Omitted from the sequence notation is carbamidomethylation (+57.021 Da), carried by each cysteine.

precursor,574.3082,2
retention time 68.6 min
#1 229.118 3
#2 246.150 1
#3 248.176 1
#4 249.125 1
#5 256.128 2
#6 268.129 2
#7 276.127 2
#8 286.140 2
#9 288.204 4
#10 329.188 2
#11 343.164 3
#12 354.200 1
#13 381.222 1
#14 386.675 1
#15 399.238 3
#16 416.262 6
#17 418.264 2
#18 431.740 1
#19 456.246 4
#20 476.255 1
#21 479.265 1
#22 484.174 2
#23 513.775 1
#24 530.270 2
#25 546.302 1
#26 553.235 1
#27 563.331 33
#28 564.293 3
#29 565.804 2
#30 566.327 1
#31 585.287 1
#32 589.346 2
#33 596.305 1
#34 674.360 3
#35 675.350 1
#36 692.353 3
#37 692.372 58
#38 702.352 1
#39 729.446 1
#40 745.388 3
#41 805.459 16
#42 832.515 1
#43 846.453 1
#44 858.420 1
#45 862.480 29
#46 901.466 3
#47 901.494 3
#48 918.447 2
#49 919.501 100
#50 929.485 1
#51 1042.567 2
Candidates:
#1 DLGGLEFQIR [confident]
Chemical formula: C51H82N14O16
Calculated mass: 1146.6033 Da
Precursor mass error: -1.3 ppm
Explained intensity: 84%
Backbone bonds with an ion: 7 of 9
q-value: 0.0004
Order taken from the database: D1-L2, I9-R10
Matched peaks: b2 at 229.118, b3-H2O at 268.129, b3 at 286.140, y2 at 288.204, b4 at 343.164, y3-NH3 at 399.238, y3 at 416.262, y7 2+ at 431.740, b5 at 456.246, y4-NH3 at 546.302, y4 at 563.331, p-NH3 2+ at 565.804, b6 at 585.287, y5-H2O at 674.360, y5-NH3 at 675.350, y5 at 692.372, y6 at 805.459, y7 at 862.480, y8-H2O at 901.494, y8 at 919.501

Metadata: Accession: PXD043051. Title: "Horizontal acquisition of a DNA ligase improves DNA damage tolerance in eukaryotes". The sample comes from Adineta vaga. Sample conditions: material: whole animal soluble protein extract. Cleaved with trypsin. Recorded on timsTOF Pro.